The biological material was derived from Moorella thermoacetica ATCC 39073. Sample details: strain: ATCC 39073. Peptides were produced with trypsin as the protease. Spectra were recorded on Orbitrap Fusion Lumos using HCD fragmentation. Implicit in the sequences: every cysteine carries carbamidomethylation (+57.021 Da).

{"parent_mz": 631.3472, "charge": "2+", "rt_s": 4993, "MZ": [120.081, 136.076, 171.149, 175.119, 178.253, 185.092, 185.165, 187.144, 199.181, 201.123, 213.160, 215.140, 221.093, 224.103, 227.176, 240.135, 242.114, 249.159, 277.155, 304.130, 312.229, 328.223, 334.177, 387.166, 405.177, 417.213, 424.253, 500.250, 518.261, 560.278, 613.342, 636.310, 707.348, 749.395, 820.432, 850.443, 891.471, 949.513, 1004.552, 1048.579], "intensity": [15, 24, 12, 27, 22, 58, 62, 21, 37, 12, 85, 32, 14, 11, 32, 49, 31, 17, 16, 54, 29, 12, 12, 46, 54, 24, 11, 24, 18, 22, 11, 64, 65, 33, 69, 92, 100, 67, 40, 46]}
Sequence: GTVLALFQEGAR
Confidence in the match: 99%
Mods: none
Elemental formula: C56H92N16O17
Explained intensity: 35%
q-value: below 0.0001
Measured neutral mass: 1260.680 Da
Residues the ladder does not order: G1-V3, Q8-A11
Annotated peaks: 175.119 (y1+), 560.278 (y5+), 707.348 (y6+), 820.432 (y7+), 891.471 (y8+), 1004.552 (y9+), 240.135 (b3-H2O+), 424.253 (b5-H2O+), 387.166 (int. FQE-H2O), 405.177 (int. FQE), 518.261 (int. LFQE), 120.081 (Imm-F)
Probable co-eluting peptide: VLVVTIGAFGER (2+), giving 213.160 (b2+), 312.229 (b3+), 636.310 (y6+), 749.395 (y7+), 850.443 (y8+), 949.513 (y9+), 1048.579 (y10+)